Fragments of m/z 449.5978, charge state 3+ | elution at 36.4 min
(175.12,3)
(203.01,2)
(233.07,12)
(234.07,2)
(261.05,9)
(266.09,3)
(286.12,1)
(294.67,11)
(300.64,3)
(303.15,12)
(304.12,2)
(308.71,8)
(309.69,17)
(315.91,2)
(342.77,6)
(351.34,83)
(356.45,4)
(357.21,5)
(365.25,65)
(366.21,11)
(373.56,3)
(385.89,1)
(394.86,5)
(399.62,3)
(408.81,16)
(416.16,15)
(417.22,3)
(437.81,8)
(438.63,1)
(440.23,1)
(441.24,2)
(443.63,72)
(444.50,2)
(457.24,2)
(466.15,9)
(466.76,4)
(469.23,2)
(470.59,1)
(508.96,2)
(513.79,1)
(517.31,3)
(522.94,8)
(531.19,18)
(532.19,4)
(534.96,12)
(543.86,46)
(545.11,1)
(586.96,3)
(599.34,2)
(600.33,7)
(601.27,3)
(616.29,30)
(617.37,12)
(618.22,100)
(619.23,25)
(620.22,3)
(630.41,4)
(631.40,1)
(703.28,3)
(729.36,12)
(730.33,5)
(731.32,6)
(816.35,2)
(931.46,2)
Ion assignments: 175.12 (y1) | 233.07 (a2) | 261.05 (b2) | 266.09 (y4^2) | 303.15 (y2) | 308.71 (b5^2) | 309.69 (y5^2) | 365.25 (b6^2) | 399.62 (b7-H2O^2) | 408.81 (b7^2) | 416.16 (y3) | 417.22 (y3 M+1) | 443.63 (precursor-H2O^3) | 466.15 (b8^2) | 517.31 (b4) | 522.94 (b9^2) | 531.19 (y4) | 532.19 (y4 M+1) | 534.96 (y9-H2O^2) | 543.86 (y9^2) | 586.96 (b10^2) | 616.29 (b5) | 617.37 (b5 M+1) | 618.22 (y5) | 619.23 (y5 M+1) | 729.36 (b6) | 730.33 (b6 M+1) | 731.32 (y6) | 931.46 (b8)
Call: FIKQVLSDLQR - 0.99
Chemical formula: C61H103N17O17
Calculated monoisotopic mass: 1345.7718 Da
Explained intensity: 73%
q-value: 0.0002

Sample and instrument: Sample details: run type: standard; material: synthetic tryptic peptide pool. Acquisition: CID on Orbitrap Fusion ETD. The fragment scans are low resolution (about ±0.5 m/z). The sample consists of synthetic peptides.